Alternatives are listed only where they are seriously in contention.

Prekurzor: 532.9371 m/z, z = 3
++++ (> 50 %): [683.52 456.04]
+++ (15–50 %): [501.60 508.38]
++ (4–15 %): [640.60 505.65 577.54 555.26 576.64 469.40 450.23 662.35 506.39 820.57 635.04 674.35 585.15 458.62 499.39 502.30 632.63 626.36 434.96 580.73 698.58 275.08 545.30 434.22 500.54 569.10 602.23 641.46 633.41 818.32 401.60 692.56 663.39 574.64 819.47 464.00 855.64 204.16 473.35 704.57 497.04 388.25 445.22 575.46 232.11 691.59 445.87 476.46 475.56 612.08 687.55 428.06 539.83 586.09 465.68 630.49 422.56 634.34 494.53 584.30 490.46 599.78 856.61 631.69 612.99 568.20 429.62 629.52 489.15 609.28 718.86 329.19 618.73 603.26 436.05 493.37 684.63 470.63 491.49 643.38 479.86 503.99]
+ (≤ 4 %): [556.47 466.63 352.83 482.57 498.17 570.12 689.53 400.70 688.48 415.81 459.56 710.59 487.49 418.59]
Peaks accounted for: 232.11 = b2 | 329.19 = b3 | 456.04 = y13 3+ | 508.38 = y4 | 555.26 = b5 | 577.54 = y11-H2O 2+ | 635.04 = y12 2+ | 662.35 = b13 2+ | 674.35 = y13-H2O 2+ | 683.52 = y13 2+
Rank 1: C[Carbamidomethyl]APPEPPSGPVPHVR
Match probability: 0.99
Modified residues: carbamidomethylation on C1
Formula: C70H109N21O20S
Monoisotopic mass: 1595.7878 Da
Mass error: +1.0 ppm
Bonds covered: 5 of 14
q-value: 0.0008
Species: Mus musculus
Precursor neutral mass: 1595.789 Da

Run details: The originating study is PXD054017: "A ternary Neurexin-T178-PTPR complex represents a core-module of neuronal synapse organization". Species listed for the study: Mus musculus and Rattus norvegicus. The sample: material: brain membrane fraction; treatment: control IgG affinity purification; method: Orbitrap Elite, CID top10. Proteolytic enzyme: trypsin. MS/MS fragmentation: CID. Fragment masses are of low resolution, good to about 0.5 m/z.